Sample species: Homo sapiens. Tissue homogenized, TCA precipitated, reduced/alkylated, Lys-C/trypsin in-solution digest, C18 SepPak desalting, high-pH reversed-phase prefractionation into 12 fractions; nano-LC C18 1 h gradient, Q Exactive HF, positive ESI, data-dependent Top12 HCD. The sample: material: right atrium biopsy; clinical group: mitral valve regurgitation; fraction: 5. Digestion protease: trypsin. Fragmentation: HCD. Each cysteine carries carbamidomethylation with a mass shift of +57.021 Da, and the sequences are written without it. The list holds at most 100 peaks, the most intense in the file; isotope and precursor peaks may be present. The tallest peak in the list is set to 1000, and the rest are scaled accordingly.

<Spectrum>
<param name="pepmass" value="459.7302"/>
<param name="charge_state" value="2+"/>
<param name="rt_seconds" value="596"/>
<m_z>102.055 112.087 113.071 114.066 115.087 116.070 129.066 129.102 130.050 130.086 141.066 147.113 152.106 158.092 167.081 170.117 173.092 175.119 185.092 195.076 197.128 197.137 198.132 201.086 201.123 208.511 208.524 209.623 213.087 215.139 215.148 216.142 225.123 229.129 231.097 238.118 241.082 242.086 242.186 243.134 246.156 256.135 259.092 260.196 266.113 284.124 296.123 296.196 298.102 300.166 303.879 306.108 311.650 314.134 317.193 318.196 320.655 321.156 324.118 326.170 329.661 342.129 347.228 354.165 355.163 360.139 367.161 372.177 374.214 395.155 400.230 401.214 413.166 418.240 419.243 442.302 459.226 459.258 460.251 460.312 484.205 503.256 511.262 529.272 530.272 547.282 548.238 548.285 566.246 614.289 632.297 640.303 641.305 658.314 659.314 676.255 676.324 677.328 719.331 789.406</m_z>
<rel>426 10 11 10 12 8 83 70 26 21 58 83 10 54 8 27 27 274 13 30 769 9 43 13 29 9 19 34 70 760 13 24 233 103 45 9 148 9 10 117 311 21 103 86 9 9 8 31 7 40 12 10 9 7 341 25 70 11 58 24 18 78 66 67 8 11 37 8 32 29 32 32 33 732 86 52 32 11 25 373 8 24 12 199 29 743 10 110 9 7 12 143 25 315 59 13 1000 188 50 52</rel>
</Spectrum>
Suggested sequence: ELEETAAR
Assignment confidence: high, 99%
Mods: none | Chemical formula: C37H63N11O16 | Precursor error: +0.5 ppm | Matched intensity: 71% | Stretches of unproven order: none
Peaks accounted for: 102.055: a1, 112.087: immonium R-NH3, 158.092: y1-NH3, 173.092: int(TA), 175.119: y1, 209.623: y4²⁺, 213.087: int(ET-H2O), 215.139: a2, 216.142: a2 M+1, 225.123: b2-H2O, 229.129: y2-NH3, 231.097: int(ET), 241.082: int(EE-H2O), 242.086: int(EE-H2O) M+1, 243.134: b2, 246.156: y2, 259.092: int(EE), 300.166: y3-NH3, 317.193: y3, 318.196: y3 M+1, 329.661: y6-H2O²⁺, 342.129: int(EET-H2O), 354.165: b3-H2O, 360.139: int(EET), 372.177: b3, 400.230: y4-H2O, 401.214: y4-NH3, 418.240: y4, 419.243: y4 M+1, 529.272: y5-H2O, 530.272: y5-H2O M+1, 547.282: y5, 548.285: y5 M+1, 658.314: y6-H2O, 659.314: y6-H2O M+1, 676.324: y6, 677.328: y6 M+1, 789.406: y7